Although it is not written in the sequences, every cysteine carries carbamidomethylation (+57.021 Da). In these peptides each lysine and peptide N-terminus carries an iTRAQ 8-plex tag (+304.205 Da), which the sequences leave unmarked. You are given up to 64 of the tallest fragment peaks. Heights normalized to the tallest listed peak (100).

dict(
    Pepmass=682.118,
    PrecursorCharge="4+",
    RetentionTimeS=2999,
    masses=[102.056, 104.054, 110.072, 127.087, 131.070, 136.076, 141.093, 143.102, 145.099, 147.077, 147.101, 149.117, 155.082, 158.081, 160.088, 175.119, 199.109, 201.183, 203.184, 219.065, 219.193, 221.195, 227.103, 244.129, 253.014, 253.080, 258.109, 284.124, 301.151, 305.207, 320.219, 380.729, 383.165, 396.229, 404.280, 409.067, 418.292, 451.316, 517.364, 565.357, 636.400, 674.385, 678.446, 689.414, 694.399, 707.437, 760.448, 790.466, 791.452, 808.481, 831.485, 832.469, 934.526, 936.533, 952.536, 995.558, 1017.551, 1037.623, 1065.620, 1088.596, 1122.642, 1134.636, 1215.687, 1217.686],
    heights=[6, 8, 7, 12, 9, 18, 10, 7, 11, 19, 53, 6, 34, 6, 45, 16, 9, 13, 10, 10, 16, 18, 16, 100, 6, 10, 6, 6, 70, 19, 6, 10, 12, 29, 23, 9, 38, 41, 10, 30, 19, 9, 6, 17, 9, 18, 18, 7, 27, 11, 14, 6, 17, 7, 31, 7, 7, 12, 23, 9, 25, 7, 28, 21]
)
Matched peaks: 451.316 is y1 | 678.446 is y3 | 936.533 is y5 | 1134.636 is y7 | 404.280 is b1 | 517.364 is b2 | 689.414 is b4 | 760.448 is b5 | 831.485 is b6 | 1017.551 is b8 | 1088.596 is b9 | 790.466 is y4-NH3 | 102.056 is E immonium
Proposed peptides:
- VIGDAAADAFIENPTEENLK (0.90)
PTMs: only the fixed ones; Molecular formula: C106[13C]14H193N29[15N]2O40; Share of listed intensity explained: 15%; Bond coverage: 11 of 19; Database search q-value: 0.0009; Protein: Mannose-6-phosphate isomerase (C7M84_004860, A0A3R7SV40); Residues: 161-180; Taxon: Penaeus vannamei; Residues the ladder does not order: G3-D4, A7-D8, F10-N13, P14-T15, N18-L19

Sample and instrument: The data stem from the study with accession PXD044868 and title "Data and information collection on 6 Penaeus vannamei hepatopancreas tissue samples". The sample was prepared from Penaeus vannamei. Sample conditions: material: hepatopancreas; treatment: white spot syndrome virus infection; time: 12 h post infection. Cleaved with trypsin. Spectrometer: Q Exactive HF.